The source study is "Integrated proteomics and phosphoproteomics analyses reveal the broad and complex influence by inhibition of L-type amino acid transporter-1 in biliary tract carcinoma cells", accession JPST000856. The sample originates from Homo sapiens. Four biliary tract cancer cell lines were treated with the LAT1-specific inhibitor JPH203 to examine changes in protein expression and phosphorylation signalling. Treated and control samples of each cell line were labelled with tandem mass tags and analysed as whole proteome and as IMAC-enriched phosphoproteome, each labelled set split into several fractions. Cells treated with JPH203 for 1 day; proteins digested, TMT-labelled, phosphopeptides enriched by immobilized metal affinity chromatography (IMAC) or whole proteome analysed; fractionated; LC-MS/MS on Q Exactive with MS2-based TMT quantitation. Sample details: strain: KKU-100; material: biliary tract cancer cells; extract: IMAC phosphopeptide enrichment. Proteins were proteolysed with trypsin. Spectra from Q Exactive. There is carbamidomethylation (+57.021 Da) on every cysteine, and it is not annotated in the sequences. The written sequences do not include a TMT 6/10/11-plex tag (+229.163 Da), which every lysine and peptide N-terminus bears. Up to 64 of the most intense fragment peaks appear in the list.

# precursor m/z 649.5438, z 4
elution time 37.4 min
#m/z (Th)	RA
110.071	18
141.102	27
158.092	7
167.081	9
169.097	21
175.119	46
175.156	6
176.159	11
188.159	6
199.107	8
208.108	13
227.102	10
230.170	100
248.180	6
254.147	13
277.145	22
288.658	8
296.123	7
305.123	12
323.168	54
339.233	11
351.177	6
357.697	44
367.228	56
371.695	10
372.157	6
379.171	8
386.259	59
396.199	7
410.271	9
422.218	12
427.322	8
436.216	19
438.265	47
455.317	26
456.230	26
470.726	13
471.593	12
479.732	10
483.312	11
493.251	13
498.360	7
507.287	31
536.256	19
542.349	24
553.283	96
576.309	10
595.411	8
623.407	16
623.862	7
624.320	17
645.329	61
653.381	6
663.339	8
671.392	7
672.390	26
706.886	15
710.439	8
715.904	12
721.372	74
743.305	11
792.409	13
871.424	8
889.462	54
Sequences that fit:
#1 HAS[+79.9663]S[+79.9663]S[+79.9663]PESPKPAPAPGSHR (prob. 80%)
#2 HAS[+79.9663]SS[+79.9663]PES[+79.9663]PKPAPAPGSHR (prob. 10%)
#3 HAS[+79.9663]S[+79.9663]SPES[+79.9663]PKPAPAPGSHR (prob. 5%)
The fragments leave the site open.
Protein: Serine/arginine repetitive matrix protein 2 (SRRM2, Q9UQ35)
Location: 433-451
Protein's organism: Homo sapiens
Assigned peaks (top candidate): 175.119: y_1 | 456.230: y_4 | 553.283: y_5 | 277.145: y_5^2 | 624.320: y_6 | 721.372: y_7 | 792.409: y_8 | 889.462: y_9 | 623.862: y_10^2 | 672.390: y_11^2 | 715.904: y_12^2 | 367.228: b_1 | 438.265: b_2 | 158.092: y_1-NH3 | 536.256: y_5-NH3 | 507.287: b_3-H3PO4 | 254.147: b_3-H3PO4^2 | 339.233: a_1 | 410.271: a_2 | 141.102: internal PA-CO | 169.097: internal PA | 199.107: internal PE-CO | 227.102: internal PE | 323.168: internal PAPG | 379.171: internal PGSH | 427.322: internal PK-CO | 455.317: internal PK | 542.349: internal SPK | 623.407: internal PKPA | 671.392: internal ESPK | 110.071: imm H | 230.170: whole tag